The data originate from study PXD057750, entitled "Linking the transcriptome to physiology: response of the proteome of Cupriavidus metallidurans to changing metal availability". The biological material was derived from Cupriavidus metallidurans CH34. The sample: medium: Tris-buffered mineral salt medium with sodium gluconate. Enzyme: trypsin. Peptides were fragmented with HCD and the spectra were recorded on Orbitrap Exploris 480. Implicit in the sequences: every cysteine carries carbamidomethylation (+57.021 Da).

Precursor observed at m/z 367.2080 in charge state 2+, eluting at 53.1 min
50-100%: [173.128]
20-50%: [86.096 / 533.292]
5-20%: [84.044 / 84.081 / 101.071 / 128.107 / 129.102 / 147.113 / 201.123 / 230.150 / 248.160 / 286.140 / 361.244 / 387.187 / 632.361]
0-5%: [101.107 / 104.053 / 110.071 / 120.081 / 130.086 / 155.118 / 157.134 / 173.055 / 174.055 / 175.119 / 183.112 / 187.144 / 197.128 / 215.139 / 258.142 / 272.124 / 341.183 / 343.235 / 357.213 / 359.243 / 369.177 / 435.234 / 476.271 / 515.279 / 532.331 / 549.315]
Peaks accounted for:
- 173.128: a2
- 533.292: y5
- 86.096: imm. L/I
- 248.160: y2
- 147.113: y1
- 129.102: y1-H2O
- 361.244: y3
- 201.123: b2
- 286.140: internal GDL
- 632.361: y6
- 230.150: a3
- 84.081: imm. K-NH3
- 387.187: internal GDLT
- 130.086: y1-NH3
- 215.139: internal LT
- 272.124: internal VGD
- 258.142: b3
- 476.271: y4
- 515.279: y5-H2O
- 197.128: internal LT-H2O
- 187.144: internal LT-CO
- 343.235: y3-H2O
- 183.112: b2-H2O
- 101.107: imm. K
- 173.055: internal GD
Best hit: TVGDLTK
Probability correct: 0.99
Matched intensity: 83%
Cleavages seen: 6 of 6
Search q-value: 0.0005
Protein match: Large ribosomal subunit protein uL10 (rplJ, Q1LI18)
Neutral mass: 732.401 Da
Peptide ends: one end was not made by the enzyme